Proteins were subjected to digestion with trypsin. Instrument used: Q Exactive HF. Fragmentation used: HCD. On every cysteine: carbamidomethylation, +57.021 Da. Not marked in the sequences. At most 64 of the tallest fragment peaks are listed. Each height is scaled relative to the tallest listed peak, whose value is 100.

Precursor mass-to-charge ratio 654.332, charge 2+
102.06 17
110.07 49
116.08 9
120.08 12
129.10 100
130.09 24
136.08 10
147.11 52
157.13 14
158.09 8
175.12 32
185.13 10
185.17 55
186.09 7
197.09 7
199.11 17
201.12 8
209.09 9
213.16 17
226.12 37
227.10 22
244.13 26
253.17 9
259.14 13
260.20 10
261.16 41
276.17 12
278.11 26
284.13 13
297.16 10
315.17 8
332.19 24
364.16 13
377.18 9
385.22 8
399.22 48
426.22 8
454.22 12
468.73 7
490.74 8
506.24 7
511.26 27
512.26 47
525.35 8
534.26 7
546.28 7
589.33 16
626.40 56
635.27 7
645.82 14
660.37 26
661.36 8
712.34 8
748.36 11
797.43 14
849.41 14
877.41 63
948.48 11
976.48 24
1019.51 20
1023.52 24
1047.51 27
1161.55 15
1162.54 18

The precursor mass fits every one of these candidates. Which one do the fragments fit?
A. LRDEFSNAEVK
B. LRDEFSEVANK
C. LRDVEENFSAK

B.

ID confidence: very strong
Labelled peaks:
y1-H2O+ 129.10
b7+ 877.41
y1+ 147.11
y2+ 261.16
b9+ 1047.51
y2-NH3+ 244.13
y1-NH3+ 130.09
b8+ 976.48
y3+ 332.19
a9+ 1019.51
E immonium 102.06
b10+ 1161.55
a7+ 849.41
parent-NH3++ 645.82
F immonium 120.08
a8+ 948.48
b6+ 748.36
b2-NH3+ 253.17
b3+ 385.22
y3-NH3+ 315.17